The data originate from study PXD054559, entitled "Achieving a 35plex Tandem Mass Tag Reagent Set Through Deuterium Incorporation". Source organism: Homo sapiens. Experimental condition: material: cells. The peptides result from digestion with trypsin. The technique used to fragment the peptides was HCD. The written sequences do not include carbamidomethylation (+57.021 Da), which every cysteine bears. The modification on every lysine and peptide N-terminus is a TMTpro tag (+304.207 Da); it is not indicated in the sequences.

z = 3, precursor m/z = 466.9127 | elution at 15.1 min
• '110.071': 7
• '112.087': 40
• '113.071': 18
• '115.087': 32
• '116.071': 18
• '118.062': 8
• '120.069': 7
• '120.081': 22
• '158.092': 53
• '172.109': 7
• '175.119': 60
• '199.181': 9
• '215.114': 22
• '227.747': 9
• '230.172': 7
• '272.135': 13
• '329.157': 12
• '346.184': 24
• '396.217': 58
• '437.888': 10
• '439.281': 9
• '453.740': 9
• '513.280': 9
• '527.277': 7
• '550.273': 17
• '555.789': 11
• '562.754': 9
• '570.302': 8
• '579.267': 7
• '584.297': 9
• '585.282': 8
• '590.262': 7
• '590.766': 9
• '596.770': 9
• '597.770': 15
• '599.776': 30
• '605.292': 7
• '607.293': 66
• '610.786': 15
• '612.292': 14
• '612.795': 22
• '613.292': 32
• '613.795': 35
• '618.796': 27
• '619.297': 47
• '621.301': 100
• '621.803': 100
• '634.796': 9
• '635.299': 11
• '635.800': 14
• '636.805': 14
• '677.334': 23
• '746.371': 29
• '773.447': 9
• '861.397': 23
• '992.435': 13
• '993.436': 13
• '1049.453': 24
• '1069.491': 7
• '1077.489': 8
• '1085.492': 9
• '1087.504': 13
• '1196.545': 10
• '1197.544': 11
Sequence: GMDR(+28.03)GGFGGGR (prob. 0.75)
Measured neutral mass: 1397.716 Da
Peak annotations:
immonium R-NH3 112.087
immonium F 120.081
y1-NH3 158.092
y1 175.119
y2-NH3 215.114
y3-NH3 272.135
y4-NH3 329.157
y4 346.184
y8(2+) 396.217
b6(2+) 453.740
b7(2+) 527.277
y6 550.273
b8(2+) 555.789
b9(2+) 584.297
y7 607.293